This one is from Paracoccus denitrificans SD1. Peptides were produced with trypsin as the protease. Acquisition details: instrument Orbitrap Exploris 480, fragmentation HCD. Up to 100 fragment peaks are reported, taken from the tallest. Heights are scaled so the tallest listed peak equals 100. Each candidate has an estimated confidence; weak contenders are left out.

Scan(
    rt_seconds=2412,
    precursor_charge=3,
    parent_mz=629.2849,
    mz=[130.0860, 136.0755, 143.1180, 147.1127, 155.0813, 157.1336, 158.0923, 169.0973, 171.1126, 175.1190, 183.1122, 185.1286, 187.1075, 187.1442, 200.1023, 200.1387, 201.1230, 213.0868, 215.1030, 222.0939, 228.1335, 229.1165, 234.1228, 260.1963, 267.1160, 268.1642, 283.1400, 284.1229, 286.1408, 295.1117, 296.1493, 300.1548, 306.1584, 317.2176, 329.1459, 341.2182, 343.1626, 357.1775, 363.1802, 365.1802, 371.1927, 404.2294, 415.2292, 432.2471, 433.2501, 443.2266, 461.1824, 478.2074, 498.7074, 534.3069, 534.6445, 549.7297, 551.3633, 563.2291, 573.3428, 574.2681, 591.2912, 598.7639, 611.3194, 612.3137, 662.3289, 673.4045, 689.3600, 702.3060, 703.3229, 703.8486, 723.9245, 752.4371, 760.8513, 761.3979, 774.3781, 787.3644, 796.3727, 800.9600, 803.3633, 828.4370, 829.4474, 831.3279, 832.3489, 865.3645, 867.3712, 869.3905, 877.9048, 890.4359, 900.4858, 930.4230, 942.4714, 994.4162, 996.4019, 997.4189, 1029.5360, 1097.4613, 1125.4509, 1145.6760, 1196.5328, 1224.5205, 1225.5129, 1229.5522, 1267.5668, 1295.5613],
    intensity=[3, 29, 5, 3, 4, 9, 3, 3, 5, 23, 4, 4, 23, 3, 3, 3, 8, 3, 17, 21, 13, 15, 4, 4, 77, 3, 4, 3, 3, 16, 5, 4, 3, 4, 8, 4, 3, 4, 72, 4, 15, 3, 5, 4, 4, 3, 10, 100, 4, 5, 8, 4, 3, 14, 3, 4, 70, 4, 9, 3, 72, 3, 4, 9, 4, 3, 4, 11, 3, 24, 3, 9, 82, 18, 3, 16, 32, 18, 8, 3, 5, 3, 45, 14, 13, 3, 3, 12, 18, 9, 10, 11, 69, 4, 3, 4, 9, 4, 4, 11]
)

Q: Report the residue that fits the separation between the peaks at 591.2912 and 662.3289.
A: A gap of 71.0377 fits alanine (A), residue mass 71.0371.

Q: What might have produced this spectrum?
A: MYADRETEEVALDGMR
Confidence: 99%
Other candidates: -

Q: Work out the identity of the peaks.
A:
478.2074: y(4)
796.3727: y(14)++
267.1160: a(2)
662.3289: y(6)
363.1802: y(3)
591.2912: y(5)
1125.4509: b(9)
877.9048: y(15)++
136.0755: Imm-Y
761.3979: y(7)
175.1190: y(1)
996.4019: b(8)
295.1117: b(2)
229.1165: EV internal
563.2291: b(9)++
890.4359: y(8)
1295.5613: b(11)
1097.4613: a(9)
461.1824: y(4)-NH3
157.1336: AL-CO internal
787.3644: y(14)-H2O++
201.1230: EV-CO internal
296.1493: y(5)++
171.1126: VA internal
143.1180: VA-CO internal
867.3712: b(7)
574.2681: y(5)-NH3
300.1548: EVA internal
498.7074: b(8)++
1224.5205: b(10)
357.1775: ALDG internal
185.1286: AL internal
1267.5668: a(11)
760.8513: y(13)++
158.0923: y(1)-NH3
286.1408: LDG internal
306.1584: y(2)
869.3905: y(15)-NH3++

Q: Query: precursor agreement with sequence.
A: Since the calculated m/z is 629.2855, the error works out to -0.9 ppm.

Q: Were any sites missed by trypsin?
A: The sequence shows 1: after R5.

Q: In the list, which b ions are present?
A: b2, b7, b8, b9, b10 and b11.

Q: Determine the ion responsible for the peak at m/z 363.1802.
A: At m/z 363.1802 the ion is y(3), which denotes the last 3 residues (GMR), charge 1+.